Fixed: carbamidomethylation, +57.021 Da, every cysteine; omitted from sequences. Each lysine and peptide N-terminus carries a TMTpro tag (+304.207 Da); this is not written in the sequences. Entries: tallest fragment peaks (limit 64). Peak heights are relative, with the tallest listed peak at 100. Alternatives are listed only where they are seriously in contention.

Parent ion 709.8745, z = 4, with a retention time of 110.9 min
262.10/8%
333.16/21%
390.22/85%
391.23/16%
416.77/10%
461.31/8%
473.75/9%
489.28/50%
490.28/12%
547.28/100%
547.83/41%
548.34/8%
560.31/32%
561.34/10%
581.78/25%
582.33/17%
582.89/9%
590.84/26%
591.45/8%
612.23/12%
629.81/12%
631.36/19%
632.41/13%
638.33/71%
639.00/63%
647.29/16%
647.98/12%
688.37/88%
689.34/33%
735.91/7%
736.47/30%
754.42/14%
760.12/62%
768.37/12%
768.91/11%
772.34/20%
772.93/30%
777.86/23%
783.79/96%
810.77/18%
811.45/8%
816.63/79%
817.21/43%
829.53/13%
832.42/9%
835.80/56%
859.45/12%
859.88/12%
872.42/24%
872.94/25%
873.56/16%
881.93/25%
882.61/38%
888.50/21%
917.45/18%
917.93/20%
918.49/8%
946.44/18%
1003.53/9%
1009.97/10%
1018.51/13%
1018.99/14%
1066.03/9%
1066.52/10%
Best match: GVNGAENFSIIENLADSLGAAVGASR, probability 99%
Modified residues: only the fixed ones
Chemical formula: C115[13C]7H199N33[15N]2O42
Theoretical neutral mass: 2835.4687 Da
Precursor mass error: +0.1 ppm
Backbone bonds with an ion: 15 of 25
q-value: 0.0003
From protein: Electron transfer flavoprotein, alpha subunit (KY5_0896c, A0A291Q368)
Residues: 209-234
Organism: Streptomyces formicae
Precursor neutral mass: 2835.469 Da
Order not fixed by the main ion series: G1-V2, N3-E6, N7-F8, S9-I10, I11-L14, S25-R26
Annotated peaks:
mz,ion
262.10,y2
333.16,y3
390.22,y4
489.28,y5
560.31,y6
631.36,y7
688.37,y8
888.50,y10
1003.53,y11
772.34,y16²⁺
872.42,y18²⁺
461.31,b2
832.42,b6
881.93,b14²⁺
917.45,b15²⁺
1018.99,b17²⁺
816.63,b13-H2O²⁺
1066.03,b18-H2O²⁺
547.28,a3
946.44,b7 or y19²⁺
391.23,y4+i
490.28,y5+i
561.34,y6+i
689.34,y8+i

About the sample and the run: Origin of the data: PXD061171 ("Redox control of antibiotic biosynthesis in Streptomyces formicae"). Species: Streptomyces formicae. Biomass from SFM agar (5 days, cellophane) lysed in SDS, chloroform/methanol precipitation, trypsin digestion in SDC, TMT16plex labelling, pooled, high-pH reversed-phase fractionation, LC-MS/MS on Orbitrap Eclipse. Recorded for this sample: material: whole-cell biomass; medium: SFM agar; time: 5 days growth. Digestion protease: trypsin. Mass spectrometer: Orbitrap Eclipse. Fragmentation method: CID. MS2 resolution: low (0.5 m/z tolerance).